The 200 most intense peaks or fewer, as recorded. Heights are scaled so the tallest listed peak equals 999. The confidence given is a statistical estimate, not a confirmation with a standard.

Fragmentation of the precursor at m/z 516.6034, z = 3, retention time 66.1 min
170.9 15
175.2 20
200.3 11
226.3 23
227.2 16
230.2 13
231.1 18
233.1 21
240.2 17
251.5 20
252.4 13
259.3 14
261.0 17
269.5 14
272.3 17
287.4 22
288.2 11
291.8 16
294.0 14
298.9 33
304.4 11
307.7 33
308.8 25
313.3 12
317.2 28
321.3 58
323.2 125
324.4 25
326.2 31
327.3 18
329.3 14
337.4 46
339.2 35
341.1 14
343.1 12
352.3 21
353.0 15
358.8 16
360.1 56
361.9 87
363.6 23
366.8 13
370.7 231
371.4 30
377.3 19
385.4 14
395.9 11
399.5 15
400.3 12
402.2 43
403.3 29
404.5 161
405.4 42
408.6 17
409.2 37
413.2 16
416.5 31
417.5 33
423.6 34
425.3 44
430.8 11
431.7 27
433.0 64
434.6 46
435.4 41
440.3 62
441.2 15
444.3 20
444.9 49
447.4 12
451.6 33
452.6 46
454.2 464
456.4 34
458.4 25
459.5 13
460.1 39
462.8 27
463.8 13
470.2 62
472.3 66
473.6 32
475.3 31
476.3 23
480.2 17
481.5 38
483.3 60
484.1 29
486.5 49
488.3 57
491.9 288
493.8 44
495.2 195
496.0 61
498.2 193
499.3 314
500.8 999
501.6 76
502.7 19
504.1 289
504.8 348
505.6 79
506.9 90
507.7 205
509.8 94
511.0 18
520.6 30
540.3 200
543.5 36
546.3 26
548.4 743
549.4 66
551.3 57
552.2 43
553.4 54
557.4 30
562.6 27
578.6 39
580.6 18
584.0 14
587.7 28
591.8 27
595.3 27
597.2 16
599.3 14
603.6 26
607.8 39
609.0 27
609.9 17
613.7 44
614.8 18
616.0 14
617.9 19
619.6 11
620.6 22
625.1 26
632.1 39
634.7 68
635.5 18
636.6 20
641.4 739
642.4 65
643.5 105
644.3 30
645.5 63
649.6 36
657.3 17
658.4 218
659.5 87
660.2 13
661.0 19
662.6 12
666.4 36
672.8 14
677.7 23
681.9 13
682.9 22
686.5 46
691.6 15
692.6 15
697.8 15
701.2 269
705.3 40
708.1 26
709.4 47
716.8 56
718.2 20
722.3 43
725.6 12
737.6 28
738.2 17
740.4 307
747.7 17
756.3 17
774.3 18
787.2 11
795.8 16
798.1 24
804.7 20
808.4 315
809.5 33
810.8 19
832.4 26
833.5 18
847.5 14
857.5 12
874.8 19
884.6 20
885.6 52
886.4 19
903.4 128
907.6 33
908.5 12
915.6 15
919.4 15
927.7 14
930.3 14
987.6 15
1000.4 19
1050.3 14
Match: HLALLPYVTDM[Oxidation]MK
ID confidence: about even
Other possibilities: HLALLPYVTDMM[Oxidation]K (about even)
Organism: Bacteroides thetaiotaomicron
Measured neutral mass: 1546.788 Da
Marked peaks for the leading candidate: 425.3 = y3, 540.3 = y4, 641.4 = y5, 740.4 = y6, 370.7 = y6 2+, 903.4 = y7, 500.8 = y8 2+, 548.4 = b5, 645.5 = b6, 323.2 = b6 2+, 808.4 = b7, 404.5 = b7 2+, 907.6 = b8, 454.2 = b8 2+, 504.8 = b9 2+, 701.2 = b12 2+, 361.9 = y6-H2O 2+, 491.9 = y8-H2O 2+, 549.4 = b5 iso1, 642.4 = y5 iso1, 809.5 = b7 iso1, 908.5 = b8 iso1

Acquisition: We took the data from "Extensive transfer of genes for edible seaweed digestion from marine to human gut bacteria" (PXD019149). The sample originates from Bacteroides thetaiotaomicron. Sample conditions: strain: 3731. Digestion enzyme: trypsin. MS/MS on LTQ Orbitrap Classic, fragmentation by CID. Low-resolution MS/MS; allow 0.5 m/z on fragment masses.